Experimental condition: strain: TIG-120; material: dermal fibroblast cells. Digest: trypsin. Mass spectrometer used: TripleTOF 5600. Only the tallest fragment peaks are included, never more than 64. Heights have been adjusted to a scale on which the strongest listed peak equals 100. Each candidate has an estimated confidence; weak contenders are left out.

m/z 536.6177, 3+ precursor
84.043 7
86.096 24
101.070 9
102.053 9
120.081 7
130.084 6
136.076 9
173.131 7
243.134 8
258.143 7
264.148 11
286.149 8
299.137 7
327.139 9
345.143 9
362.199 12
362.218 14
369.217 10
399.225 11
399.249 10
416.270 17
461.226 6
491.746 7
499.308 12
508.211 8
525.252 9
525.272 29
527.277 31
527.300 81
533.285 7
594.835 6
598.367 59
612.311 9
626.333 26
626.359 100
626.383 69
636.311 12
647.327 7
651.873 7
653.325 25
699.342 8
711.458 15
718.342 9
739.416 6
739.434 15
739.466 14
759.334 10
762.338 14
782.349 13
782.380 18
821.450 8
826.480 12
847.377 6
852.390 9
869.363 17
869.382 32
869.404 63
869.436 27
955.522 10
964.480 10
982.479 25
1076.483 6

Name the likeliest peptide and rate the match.
RELQVLSEQYSQK (confidence 99%)

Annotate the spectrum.
y3 at 362.199, y4 at 525.272, y5 at 653.325, y6 at 782.380, y7 at 869.404, y8 at 982.479, y8(2+) at 491.746, b2 at 286.149, b4 at 527.300, b4(2+) at 264.148, b5 at 626.359, b6 at 739.434, b7 at 826.480, b8 at 955.522, y1-NH3 at 130.084, y2-NH3 at 258.143, y5-NH3 at 636.311, y7-NH3 at 852.390, y8-H2O at 964.480, b9-H2O(2+) at 533.285, a5 at 598.367, int(EL) at 243.134, int(SEQ) at 345.143, imm E-H2O at 84.043, imm L/I at 86.096, imm Q at 101.070, imm Y at 136.076

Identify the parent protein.
TRIO and F-actin-binding protein (TRIOBP, Q9H2D6), residues 2200 to 2212.